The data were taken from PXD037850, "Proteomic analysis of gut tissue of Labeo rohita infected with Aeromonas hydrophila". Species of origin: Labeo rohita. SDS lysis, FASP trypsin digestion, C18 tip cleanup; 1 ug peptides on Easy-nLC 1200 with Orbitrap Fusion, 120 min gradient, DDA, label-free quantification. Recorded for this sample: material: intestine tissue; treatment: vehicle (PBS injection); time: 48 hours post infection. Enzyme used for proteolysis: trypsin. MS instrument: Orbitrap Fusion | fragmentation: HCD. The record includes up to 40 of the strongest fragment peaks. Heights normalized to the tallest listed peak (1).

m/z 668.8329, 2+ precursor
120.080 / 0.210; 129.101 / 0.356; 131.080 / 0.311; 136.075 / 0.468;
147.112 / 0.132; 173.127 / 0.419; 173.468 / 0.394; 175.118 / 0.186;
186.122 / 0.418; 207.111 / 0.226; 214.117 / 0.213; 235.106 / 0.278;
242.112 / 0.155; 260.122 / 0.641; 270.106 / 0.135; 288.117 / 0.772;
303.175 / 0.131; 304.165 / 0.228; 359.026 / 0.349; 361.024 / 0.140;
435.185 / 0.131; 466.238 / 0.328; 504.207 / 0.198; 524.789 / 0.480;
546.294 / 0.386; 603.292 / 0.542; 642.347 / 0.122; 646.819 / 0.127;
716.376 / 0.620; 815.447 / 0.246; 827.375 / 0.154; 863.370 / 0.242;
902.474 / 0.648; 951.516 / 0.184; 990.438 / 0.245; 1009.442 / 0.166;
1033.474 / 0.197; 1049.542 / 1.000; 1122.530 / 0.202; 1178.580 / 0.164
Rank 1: (cam)-TEFSVLHYAGR (confidence 80%); alternatively something else (confidence 20%)
Measured neutral mass: 1335.651 Da
Identified fragments: 175.118 = y1 | 303.175 = y3 | 466.238 = y4 | 603.292 = y5 | 716.376 = y6 | 815.447 = y7 | 902.474 = y8 | 1049.542 = y9 | 1178.580 = y10 | 288.117 = b2 | 435.185 = b3 | 270.106 = b2-18 | 504.207 = b4-18 | 131.080 = a1 | 260.122 = a2 | 207.111 = int(FS-28) | 235.106 = int(FS) | 120.080 = imm(F) | 136.075 = imm(Y)